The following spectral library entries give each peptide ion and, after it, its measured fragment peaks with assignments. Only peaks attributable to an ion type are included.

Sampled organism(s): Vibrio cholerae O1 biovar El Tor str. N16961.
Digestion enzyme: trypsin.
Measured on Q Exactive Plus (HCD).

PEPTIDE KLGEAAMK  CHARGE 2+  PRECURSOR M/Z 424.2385
101.107	38	a1
102.055	78	Imm-E
104.053	80	Imm-M
129.102	999	y1-H2O
130.086	249	y1-NH3
147.112	358	y1
224.175	38	b2-H2O
225.159	35	b2-NH3
242.185	31	b2
258.107	83	GEA internal
260.142	23	y2-H2O
278.152	142	y2
300.154	23	LGE internal
329.144	108	GEAA internal
349.189	75	y3
371.191	27	LGEA internal
415.726	92	p-NH3++
420.226	96	y4
499.285	24	b5
542.326	26	a6
549.271	26	y5
553.296	48	b6-NH3
570.323	96	b6
606.289	515	y6
719.373	472	y7
Reliability: near certain

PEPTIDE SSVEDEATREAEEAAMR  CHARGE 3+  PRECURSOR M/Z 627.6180
102.055	180	Imm-E
104.053	92	Imm-M
147.076	173	a2
157.061	44	b2-H2O
158.092	40	y1-NH3
175.071	187	b2
175.118	244	y1
256.128	235	b3-H2O
274.141	44	b3
289.130	53	y2-NH3
377.195	88	y3
385.169	47	b4-H2O
448.232	121	y4
577.274	101	y5
582.273	76	y10++
617.792	235	y11++
682.314	339	y12++
739.827	639	y13++
777.348	67	y7
795.342	221	y14-H2O++
804.348	999	y14++
853.882	460	y15++
897.401	58	y16++
906.387	58	y8
Reliability: near certain